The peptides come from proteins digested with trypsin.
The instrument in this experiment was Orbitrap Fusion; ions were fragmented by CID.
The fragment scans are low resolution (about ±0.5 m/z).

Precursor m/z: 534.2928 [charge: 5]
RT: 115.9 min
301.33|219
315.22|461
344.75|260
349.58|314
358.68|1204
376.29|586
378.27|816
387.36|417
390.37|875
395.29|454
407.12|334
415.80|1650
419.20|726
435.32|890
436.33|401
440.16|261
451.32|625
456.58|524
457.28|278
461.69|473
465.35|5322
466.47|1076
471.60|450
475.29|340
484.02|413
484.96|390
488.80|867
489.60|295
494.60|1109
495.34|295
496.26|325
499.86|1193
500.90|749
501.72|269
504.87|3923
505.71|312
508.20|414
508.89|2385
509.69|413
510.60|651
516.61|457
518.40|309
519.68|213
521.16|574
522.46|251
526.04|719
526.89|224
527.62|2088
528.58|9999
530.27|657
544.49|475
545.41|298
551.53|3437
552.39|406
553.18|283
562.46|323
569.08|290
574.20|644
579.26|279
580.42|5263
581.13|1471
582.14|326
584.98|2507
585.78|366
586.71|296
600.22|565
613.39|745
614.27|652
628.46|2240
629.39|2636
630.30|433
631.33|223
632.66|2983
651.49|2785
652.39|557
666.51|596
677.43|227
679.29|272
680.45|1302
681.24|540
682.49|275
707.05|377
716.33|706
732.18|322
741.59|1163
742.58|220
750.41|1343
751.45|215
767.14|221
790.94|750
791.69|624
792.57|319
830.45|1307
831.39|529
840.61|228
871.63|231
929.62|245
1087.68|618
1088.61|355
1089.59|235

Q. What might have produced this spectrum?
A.
1. (+229.16)-GGADVSGGVSAPDISLGEGHLSVK(+229.16), 99%

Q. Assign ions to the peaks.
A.
528.58	y8^2
465.35	b9^2
580.42	y15^3
551.53	y14^3
632.66	y17^3
651.49	y18^3
629.39	b5
584.98	y9^2
508.89	b10^2
628.46	y10^2
415.80	b8^2
750.41	b15^2
830.45	b8
680.45	y19^3
499.86	y7^2
741.59	b15-H2O^2
435.32	y6^2
716.33	b6
530.27	b4
1087.68	b11
376.29	y1
831.39	b8 isotope
630.30	b5 isotope
1088.61	b11 isotope
475.29	y2
562.46	y3
929.62	b9

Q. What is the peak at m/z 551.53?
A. Identity of m/z 551.53: y14^3 - the last 14 residues (APDISLGEGHLSVK), charge 3+.